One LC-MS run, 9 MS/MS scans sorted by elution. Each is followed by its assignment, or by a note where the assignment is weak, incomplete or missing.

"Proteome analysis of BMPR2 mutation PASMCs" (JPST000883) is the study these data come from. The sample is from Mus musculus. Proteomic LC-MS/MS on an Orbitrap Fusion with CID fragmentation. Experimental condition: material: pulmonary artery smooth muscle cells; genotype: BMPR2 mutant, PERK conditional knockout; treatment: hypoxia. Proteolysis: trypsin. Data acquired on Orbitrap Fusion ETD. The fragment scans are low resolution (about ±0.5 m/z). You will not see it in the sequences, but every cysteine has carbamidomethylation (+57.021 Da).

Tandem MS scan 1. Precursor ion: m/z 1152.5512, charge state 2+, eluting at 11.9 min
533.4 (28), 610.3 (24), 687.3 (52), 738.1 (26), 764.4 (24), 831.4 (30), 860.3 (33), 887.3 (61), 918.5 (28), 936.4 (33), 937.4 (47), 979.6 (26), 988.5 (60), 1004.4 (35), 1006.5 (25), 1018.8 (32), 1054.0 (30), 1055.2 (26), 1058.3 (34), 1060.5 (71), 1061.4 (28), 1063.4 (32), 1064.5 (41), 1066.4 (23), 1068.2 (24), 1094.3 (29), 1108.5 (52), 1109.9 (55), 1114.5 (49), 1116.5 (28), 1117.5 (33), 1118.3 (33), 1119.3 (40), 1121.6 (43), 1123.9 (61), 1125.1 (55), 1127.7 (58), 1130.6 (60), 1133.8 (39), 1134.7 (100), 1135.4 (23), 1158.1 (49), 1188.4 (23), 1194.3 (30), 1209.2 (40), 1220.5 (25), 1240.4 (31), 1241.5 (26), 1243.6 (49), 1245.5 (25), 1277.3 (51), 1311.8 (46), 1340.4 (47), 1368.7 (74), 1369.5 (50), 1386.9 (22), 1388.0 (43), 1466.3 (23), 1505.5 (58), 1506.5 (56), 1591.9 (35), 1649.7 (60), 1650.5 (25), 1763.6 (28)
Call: AKEAAALGSHGSCSSEVEKETR 0.90
Intensity explained: 25% | Bond coverage: 7 of 21 | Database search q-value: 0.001
Peak labels:
533.4 28 y4
610.3 24 ?
687.3 52 ?
738.1 26 ?
764.4 24 ?
831.4 30 ?
860.3 33 ?
887.3 61 ?
918.5 28 b10-H2O
936.4 33 b10
937.4 47 ?
979.6 26 y19-H2O++
988.5 60 y19++
1004.4 35 ?
1006.5 25 ?
1018.8 32 ?
1054.0 30 ?
1055.2 26 ?
1058.3 34 ?
1060.5 71 ?
1061.4 28 ?
1063.4 32 ?
1064.5 41 y9
1066.4 23 ?
1068.2 24 ?
1094.3 29 ?
1108.5 52 ?
1109.9 55 ?
1114.5 49 ?
1116.5 28 ?
1117.5 33 ?
1118.3 33 ?
1119.3 40 ?
1121.6 43 ?
1123.9 61 ?
1125.1 55 ?
1127.7 58 ?
1130.6 60 ?
1133.8 39 ?
1134.7 100 ?
1135.4 23 ?
1158.1 49 ?
1188.4 23 ?
1194.3 30 ?
1209.2 40 ?
1220.5 25 ?
1240.4 31 b13
1241.5 26 b13 isotope
1243.6 49 ?
1245.5 25 ?
1277.3 51 ?
1311.8 46 y11
1340.4 47 ?
1368.7 74 y12
1369.5 50 y12 isotope
1386.9 22 ?
1388.0 43 ?
1466.3 23 ?
1505.5 58 y13
1506.5 56 y13 isotope
1591.9 35 ?
1649.7 60 y15
1650.5 25 y15 isotope
1763.6 28 ?

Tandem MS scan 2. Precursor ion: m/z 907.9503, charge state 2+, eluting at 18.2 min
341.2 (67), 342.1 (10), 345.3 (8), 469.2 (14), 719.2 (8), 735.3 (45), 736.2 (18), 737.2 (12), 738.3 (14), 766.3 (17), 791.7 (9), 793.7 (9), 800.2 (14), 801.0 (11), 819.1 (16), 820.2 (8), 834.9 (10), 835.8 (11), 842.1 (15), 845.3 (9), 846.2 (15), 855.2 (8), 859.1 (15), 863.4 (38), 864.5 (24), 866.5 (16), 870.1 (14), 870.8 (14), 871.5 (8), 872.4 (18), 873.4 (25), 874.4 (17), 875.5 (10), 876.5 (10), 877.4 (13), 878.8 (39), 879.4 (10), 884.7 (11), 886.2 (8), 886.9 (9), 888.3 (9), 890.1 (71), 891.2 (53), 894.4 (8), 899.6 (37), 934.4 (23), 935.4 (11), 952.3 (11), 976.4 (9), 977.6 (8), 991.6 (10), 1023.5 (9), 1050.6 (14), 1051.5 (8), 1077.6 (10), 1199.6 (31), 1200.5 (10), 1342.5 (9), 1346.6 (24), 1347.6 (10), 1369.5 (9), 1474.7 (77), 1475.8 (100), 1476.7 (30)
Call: SQETYETLKHEKPPQ 0.99
Intensity explained: 32% | Bond coverage: 7 of 14 | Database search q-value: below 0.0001
Peak labels:
341.2 67 y3
342.1 10 ?
345.3 8 ?
469.2 14 y4
719.2 8 ?
735.3 45 y6
736.2 18 y6 isotope
737.2 12 ?
738.3 14 b6
766.3 17 ?
791.7 9 ?
793.7 9 ?
800.2 14 ?
801.0 11 ?
819.1 16 ?
820.2 8 ?
834.9 10 b14++
835.8 11 ?
842.1 15 ?
845.3 9 ?
846.2 15 ?
855.2 8 ?
859.1 15 ?
863.4 38 y7
864.5 24 ?
866.5 16 ?
870.1 14 ?
870.8 14 ?
871.5 8 ?
872.4 18 ?
873.4 25 ?
874.4 17 ?
875.5 10 ?
876.5 10 ?
877.4 13 ?
878.8 39 ?
879.4 10 ?
884.7 11 ?
886.2 8 ?
886.9 9 ?
888.3 9 ?
890.1 71 ?
891.2 53 ?
894.4 8 ?
899.6 37 ?
934.4 23 b8-H2O
935.4 11 ?
952.3 11 b8
976.4 9 y8
977.6 8 ?
991.6 10 ?
1023.5 9 ?
1050.6 14 ?
1051.5 8 ?
1077.6 10 y9
1199.6 31 b10-H2O
1200.5 10 ?
1342.5 9 ?
1346.6 24 b11
1347.6 10 b11 isotope
1369.5 9 ?
1474.7 77 b12
1475.8 100 ?
1476.7 30 ?

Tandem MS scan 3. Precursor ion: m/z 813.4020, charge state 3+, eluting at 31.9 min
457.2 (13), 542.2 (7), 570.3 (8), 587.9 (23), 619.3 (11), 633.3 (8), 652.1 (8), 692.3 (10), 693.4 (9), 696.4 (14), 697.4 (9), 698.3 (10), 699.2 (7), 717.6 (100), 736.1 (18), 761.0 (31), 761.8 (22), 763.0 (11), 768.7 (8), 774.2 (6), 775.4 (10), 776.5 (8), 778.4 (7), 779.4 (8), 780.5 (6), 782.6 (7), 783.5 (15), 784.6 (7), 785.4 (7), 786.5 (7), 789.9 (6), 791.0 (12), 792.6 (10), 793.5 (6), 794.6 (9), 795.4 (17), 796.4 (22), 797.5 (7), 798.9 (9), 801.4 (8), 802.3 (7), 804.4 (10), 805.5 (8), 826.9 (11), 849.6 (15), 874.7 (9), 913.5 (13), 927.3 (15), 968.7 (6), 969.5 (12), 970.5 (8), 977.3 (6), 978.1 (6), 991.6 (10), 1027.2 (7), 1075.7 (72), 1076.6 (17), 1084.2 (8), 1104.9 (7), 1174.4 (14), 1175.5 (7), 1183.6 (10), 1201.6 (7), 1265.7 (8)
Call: ETAGSTNSRPSIPVEESPGRNPGV 0.90
Intensity explained: 12% | Bond coverage: 7 of 23 | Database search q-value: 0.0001
Peak labels:
457.2 13 ?
542.2 7 y5
570.3 8 ?
587.9 23 ?
619.3 11 y12++
633.3 8 ?
652.1 8 ?
692.3 10 ?
693.4 9 ?
696.4 14 y7
697.4 9 ?
698.3 10 ?
699.2 7 ?
717.6 100 ?
736.1 18 ?
761.0 31 ?
761.8 22 ?
763.0 11 ?
768.7 8 ?
774.2 6 ?
775.4 10 ?
776.5 8 ?
778.4 7 ?
779.4 8 ?
780.5 6 ?
782.6 7 ?
783.5 15 y8
784.6 7 y8 isotope
785.4 7 ?
786.5 7 ?
789.9 6 ?
791.0 12 ?
792.6 10 ?
793.5 6 ?
794.6 9 ?
795.4 17 ?
796.4 22 ?
797.5 7 ?
798.9 9 ?
801.4 8 ?
802.3 7 ?
804.4 10 ?
805.5 8 ?
826.9 11 ?
849.6 15 ?
874.7 9 ?
913.5 13 ?
927.3 15 ?
968.7 6 ?
969.5 12 ?
970.5 8 ?
977.3 6 ?
978.1 6 ?
991.6 10 ?
1027.2 7 b20++
1075.7 72 ?
1076.6 17 ?
1084.2 8 b21++
1104.9 7 y22++
1174.4 14 ?
1175.5 7 ?
1183.6 10 b12-H2O
1201.6 7 b12
1265.7 8 ?

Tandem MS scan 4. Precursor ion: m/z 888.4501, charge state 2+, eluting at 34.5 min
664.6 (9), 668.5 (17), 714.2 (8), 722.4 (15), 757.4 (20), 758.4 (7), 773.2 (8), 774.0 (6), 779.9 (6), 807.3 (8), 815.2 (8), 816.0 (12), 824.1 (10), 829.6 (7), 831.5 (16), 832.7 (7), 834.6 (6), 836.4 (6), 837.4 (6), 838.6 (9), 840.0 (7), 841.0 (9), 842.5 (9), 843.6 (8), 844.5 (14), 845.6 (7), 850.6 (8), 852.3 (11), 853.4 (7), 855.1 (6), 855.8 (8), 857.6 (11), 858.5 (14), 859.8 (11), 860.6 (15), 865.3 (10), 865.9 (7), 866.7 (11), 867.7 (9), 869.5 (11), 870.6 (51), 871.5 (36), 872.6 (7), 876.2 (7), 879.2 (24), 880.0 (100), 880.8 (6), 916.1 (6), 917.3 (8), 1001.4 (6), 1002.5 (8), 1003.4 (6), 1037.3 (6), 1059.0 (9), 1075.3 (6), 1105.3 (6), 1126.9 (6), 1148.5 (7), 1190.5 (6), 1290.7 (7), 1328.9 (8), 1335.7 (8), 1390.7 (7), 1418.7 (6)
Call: QKEGPPPAVDGMHVWK 0.90
Intensity explained: 10% | Bond coverage: 3 of 15 | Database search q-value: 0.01
Peak labels:
664.6 9 ?
668.5 17 ?
714.2 8 ?
722.4 15 b14++
757.4 20 y6
758.4 7 y6 isotope
773.2 8 ?
774.0 6 ?
779.9 6 ?
807.3 8 ?
815.2 8 ?
816.0 12 ?
824.1 10 ?
829.6 7 ?
831.5 16 ?
832.7 7 ?
834.6 6 ?
836.4 6 ?
837.4 6 ?
838.6 9 ?
840.0 7 ?
841.0 9 ?
842.5 9 ?
843.6 8 ?
844.5 14 ?
845.6 7 ?
850.6 8 ?
852.3 11 ?
853.4 7 ?
855.1 6 ?
855.8 8 ?
857.6 11 ?
858.5 14 ?
859.8 11 ?
860.6 15 ?
865.3 10 ?
865.9 7 ?
866.7 11 ?
867.7 9 ?
869.5 11 ?
870.6 51 ?
871.5 36 ?
872.6 7 ?
876.2 7 ?
879.2 24 ?
880.0 100 ?
880.8 6 ?
916.1 6 ?
917.3 8 ?
1001.4 6 b10-H2O
1002.5 8 b10-NH3
1003.4 6 b10-NH3 isotope
1037.3 6 ?
1059.0 9 ?
1075.3 6 ?
1105.3 6 ?
1126.9 6 ?
1148.5 7 ?
1190.5 6 b12-NH3
1290.7 7 ?
1328.9 8 ?
1335.7 8 ?
1390.7 7 y13
1418.7 6 ?

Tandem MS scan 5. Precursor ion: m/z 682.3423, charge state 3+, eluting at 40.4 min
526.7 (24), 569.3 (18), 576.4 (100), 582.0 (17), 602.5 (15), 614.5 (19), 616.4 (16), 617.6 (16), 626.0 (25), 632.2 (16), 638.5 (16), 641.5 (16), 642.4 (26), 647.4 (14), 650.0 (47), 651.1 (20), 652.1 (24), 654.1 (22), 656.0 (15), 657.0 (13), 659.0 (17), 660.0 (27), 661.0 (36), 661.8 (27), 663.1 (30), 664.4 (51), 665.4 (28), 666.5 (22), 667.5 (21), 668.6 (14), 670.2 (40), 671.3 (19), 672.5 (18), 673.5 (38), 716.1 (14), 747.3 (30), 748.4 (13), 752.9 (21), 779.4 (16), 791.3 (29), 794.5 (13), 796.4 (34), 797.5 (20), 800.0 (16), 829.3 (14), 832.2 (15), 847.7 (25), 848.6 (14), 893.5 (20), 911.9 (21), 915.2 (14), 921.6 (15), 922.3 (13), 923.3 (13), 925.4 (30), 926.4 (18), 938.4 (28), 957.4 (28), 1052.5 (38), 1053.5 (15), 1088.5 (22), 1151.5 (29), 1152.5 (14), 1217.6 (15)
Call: GFNKNDAPLYEINGDHLK 0.90
Intensity explained: 27% | Bond coverage: 8 of 17 | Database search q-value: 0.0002
Peak labels:
526.7 24 ?
569.3 18 y5
576.4 100 y15+++
582.0 17 ?
602.5 15 ?
614.5 19 ?
616.4 16 ?
617.6 16 ?
626.0 25 ?
632.2 16 ?
638.5 16 ?
641.5 16 ?
642.4 26 ?
647.4 14 ?
650.0 47 y11++
651.1 20 ?
652.1 24 ?
654.1 22 ?
656.0 15 ?
657.0 13 ?
659.0 17 ?
660.0 27 ?
661.0 36 ?
661.8 27 ?
663.1 30 ?
664.4 51 ?
665.4 28 ?
666.5 22 ?
667.5 21 ?
668.6 14 ?
670.2 40 ?
671.3 19 ?
672.5 18 ?
673.5 38 ?
716.1 14 ?
747.3 30 b7
748.4 13 b7 isotope
752.9 21 ?
779.4 16 ?
791.3 29 ?
794.5 13 ?
796.4 34 y7
797.5 20 y7 isotope
800.0 16 y14++
829.3 14 ?
832.2 15 ?
847.7 25 ?
848.6 14 ?
893.5 20 b16++
911.9 21 ?
915.2 14 ?
921.6 15 ?
922.3 13 ?
923.3 13 ?
925.4 30 y8
926.4 18 y8 isotope
938.4 28 ?
957.4 28 b9
1052.5 38 ?
1053.5 15 ?
1088.5 22 y9
1151.5 29 ?
1152.5 14 ?
1217.6 15 ?

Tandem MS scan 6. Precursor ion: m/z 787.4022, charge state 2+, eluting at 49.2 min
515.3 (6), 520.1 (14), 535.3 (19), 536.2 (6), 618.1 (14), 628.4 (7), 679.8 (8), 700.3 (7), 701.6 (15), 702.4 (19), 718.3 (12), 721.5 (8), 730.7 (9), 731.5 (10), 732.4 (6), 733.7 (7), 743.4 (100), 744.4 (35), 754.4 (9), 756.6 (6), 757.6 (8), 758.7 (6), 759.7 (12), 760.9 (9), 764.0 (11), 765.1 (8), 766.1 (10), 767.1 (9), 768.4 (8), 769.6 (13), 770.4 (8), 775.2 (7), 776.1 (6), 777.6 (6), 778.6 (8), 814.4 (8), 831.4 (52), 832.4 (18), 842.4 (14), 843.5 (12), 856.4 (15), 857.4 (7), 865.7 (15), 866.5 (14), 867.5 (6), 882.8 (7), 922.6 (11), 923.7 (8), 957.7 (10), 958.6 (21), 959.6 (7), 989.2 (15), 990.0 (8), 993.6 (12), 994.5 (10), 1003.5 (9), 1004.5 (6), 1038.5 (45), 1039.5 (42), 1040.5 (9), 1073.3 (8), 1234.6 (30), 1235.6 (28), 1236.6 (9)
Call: AELEQFIPGQAQSR 0.60
Peak labels:
515.3 6 ?
520.1 14 ?
535.3 19 ?
536.2 6 ?
618.1 14 ?
628.4 7 y6-H2O
679.8 8 ?
700.3 7 b6-H2O
701.6 15 ?
702.4 19 ?
718.3 12 b6
721.5 8 ?
730.7 9 ?
731.5 10 ?
732.4 6 ?
733.7 7 ?
743.4 100 y7
744.4 35 y7 isotope
754.4 9 ?
756.6 6 ?
757.6 8 ?
758.7 6 ?
759.7 12 ?
760.9 9 ?
764.0 11 ?
765.1 8 ?
766.1 10 ?
767.1 9 ?
768.4 8 ?
769.6 13 ?
770.4 8 ?
775.2 7 ?
776.1 6 ?
777.6 6 ?
778.6 8 p-H2O++
814.4 8 b7-NH3
831.4 52 b7
832.4 18 b7 isotope
842.4 14 ?
843.5 12 ?
856.4 15 y8
857.4 7 y8 isotope
865.7 15 ?
866.5 14 ?
867.5 6 ?
882.8 7 ?
922.6 11 ?
923.7 8 ?
957.7 10 ?
958.6 21 ?
959.6 7 ?
989.2 15 ?
990.0 8 ?
993.6 12 ?
994.5 10 ?
1003.5 9 y9
1004.5 6 y9 isotope
1038.5 45 ?
1039.5 42 ?
1040.5 9 ?
1073.3 8 ?
1234.6 30 ?
1235.6 28 ?
1236.6 9 ?

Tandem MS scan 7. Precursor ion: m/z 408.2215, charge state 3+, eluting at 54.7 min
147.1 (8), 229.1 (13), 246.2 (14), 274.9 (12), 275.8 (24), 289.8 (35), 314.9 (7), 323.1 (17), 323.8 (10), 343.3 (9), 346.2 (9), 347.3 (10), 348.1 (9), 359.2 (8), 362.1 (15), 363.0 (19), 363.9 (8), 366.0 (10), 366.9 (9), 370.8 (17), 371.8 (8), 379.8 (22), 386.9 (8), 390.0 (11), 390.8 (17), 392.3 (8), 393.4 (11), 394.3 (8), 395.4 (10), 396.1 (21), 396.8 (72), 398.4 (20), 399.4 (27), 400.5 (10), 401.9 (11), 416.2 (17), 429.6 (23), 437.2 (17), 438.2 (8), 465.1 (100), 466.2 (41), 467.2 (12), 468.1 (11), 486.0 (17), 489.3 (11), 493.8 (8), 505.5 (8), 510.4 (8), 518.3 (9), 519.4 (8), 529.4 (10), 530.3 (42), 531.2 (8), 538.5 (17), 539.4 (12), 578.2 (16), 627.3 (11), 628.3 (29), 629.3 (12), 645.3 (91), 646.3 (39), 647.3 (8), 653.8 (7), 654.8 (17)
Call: FSMVIDNGIVK 0.99
Intensity explained: 45% | Bond coverage: 7 of 10 | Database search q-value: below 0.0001
Peak labels:
147.1 8 y1
229.1 13 y2-NH3
246.2 14 y2
274.9 12 ?
275.8 24 ?
289.8 35 b5++
314.9 7 ?
323.1 17 y6++
323.8 10 ?
343.3 9 ?
346.2 9 ?
347.3 10 b6++
348.1 9 ?
359.2 8 y3
362.1 15 ?
363.0 19 ?
363.9 8 ?
366.0 10 ?
366.9 9 ?
370.8 17 ?
371.8 8 ?
379.8 22 y7++
386.9 8 ?
390.0 11 ?
390.8 17 ?
392.3 8 ?
393.4 11 ?
394.3 8 ?
395.4 10 ?
396.1 21 ?
396.8 72 ?
398.4 20 ?
399.4 27 ?
400.5 10 ?
401.9 11 ?
416.2 17 y4
429.6 23 ?
437.2 17 a4
438.2 8 ?
465.1 100 b4
466.2 41 b4 isotope
467.2 12 ?
468.1 11 ?
486.0 17 ?
489.3 11 b9++
493.8 8 ?
505.5 8 ?
510.4 8 ?
518.3 9 ?
519.4 8 ?
529.4 10 ?
530.3 42 y5
531.2 8 y5 isotope
538.5 17 ?
539.4 12 ?
578.2 16 b5
627.3 11 ?
628.3 29 ?
629.3 12 ?
645.3 91 y6
646.3 39 y6 isotope
647.3 8 ?
653.8 7 ?
654.8 17 ?

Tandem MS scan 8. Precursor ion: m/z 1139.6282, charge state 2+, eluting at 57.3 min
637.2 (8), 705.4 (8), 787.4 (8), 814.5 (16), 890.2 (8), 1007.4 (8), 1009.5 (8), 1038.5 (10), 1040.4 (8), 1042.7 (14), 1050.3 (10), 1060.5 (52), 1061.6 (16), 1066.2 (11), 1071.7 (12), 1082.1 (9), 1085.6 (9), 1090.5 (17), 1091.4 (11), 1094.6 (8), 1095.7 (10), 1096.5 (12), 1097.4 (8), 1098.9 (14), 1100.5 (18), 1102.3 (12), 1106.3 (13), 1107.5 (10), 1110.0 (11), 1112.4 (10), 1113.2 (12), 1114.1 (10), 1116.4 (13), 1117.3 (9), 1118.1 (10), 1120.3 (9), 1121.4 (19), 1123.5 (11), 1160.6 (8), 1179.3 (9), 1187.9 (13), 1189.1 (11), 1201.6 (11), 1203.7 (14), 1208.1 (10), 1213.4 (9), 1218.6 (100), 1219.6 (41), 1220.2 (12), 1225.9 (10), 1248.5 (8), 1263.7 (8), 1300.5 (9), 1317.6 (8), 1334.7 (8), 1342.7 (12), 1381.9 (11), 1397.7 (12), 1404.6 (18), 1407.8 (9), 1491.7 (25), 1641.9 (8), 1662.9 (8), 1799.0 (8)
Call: FVKELGLSSVPASGGLVGVYNGK 0.90
Intensity explained: 42% | Bond coverage: 8 of 22 | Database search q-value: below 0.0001
Peak labels:
637.2 8 y6
705.4 8 ?
787.4 8 b7
814.5 16 ?
890.2 8 ?
1007.4 8 y21-H2O++
1009.5 8 ?
1038.5 10 ?
1040.4 8 ?
1042.7 14 b10-H2O
1050.3 10 y11
1060.5 52 b10
1061.6 16 b10 isotope
1066.2 11 y22++
1071.7 12 ?
1082.1 9 ?
1085.6 9 ?
1090.5 17 ?
1091.4 11 ?
1094.6 8 ?
1095.7 10 ?
1096.5 12 ?
1097.4 8 ?
1098.9 14 ?
1100.5 18 ?
1102.3 12 ?
1106.3 13 ?
1107.5 10 ?
1110.0 11 ?
1112.4 10 ?
1113.2 12 ?
1114.1 10 ?
1116.4 13 ?
1117.3 9 ?
1118.1 10 ?
1120.3 9 ?
1121.4 19 y12
1123.5 11 ?
1160.6 8 ?
1179.3 9 ?
1187.9 13 ?
1189.1 11 ?
1201.6 11 y13-NH3
1203.7 14 ?
1208.1 10 ?
1213.4 9 ?
1218.6 100 y13
1219.6 41 y13 isotope
1220.2 12 ?
1225.9 10 ?
1248.5 8 ?
1263.7 8 ?
1300.5 9 ?
1317.6 8 y14
1334.7 8 ?
1342.7 12 ?
1381.9 11 ?
1397.7 12 ?
1404.6 18 y15
1407.8 9 ?
1491.7 25 y16
1641.9 8 b17
1662.9 8 ?
1799.0 8 ?

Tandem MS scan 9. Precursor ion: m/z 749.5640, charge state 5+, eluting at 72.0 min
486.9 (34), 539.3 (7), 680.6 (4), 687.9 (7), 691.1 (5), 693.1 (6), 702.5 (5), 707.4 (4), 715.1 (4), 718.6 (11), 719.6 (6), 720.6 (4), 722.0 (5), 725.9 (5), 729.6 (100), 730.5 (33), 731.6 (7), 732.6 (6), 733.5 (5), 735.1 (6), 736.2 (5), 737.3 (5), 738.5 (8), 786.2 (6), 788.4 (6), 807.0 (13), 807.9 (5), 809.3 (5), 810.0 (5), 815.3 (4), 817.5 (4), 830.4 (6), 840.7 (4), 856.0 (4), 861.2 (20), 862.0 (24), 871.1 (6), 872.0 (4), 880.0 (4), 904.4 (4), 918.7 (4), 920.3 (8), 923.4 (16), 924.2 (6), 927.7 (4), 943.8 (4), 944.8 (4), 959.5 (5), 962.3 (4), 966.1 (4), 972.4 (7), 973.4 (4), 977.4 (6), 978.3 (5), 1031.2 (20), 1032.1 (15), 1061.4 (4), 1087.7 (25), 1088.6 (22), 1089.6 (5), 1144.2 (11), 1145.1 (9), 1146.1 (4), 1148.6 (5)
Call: AALEQDMAFWYGPHWQEIIPCTPATQHYVKR 0.90
Intensity explained: 36% | Bond coverage: 7 of 30 | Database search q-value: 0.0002
Peak labels:
486.9 34 ?
539.3 7 ?
680.6 4 ?
687.9 7 ?
691.1 5 ?
693.1 6 ?
702.5 5 y5
707.4 4 ?
715.1 4 ?
718.6 11 ?
719.6 6 ?
720.6 4 ?
722.0 5 ?
725.9 5 ?
729.6 100 y12++
730.5 33 ?
731.6 7 ?
732.6 6 ?
733.5 5 ?
735.1 6 ?
736.2 5 ?
737.3 5 ?
738.5 8 ?
786.2 6 ?
788.4 6 ?
807.0 13 y20+++
807.9 5 ?
809.3 5 ?
810.0 5 ?
815.3 4 ?
817.5 4 ?
830.4 6 ?
840.7 4 ?
856.0 4 ?
861.2 20 y21+++
862.0 24 ?
871.1 6 ?
872.0 4 ?
880.0 4 ?
904.4 4 ?
918.7 4 ?
920.3 8 ?
923.4 16 y22+++
924.2 6 ?
927.7 4 ?
943.8 4 ?
944.8 4 ?
959.5 5 b9-H2O
962.3 4 ?
966.1 4 ?
972.4 7 ?
973.4 4 ?
977.4 6 b9
978.3 5 ?
1031.2 20 b17++
1032.1 15 ?
1061.4 4 ?
1087.7 25 b18++
1088.6 22 ?
1089.6 5 ?
1144.2 11 b19++
1145.1 9 ?
1146.1 4 ?
1148.6 5 ?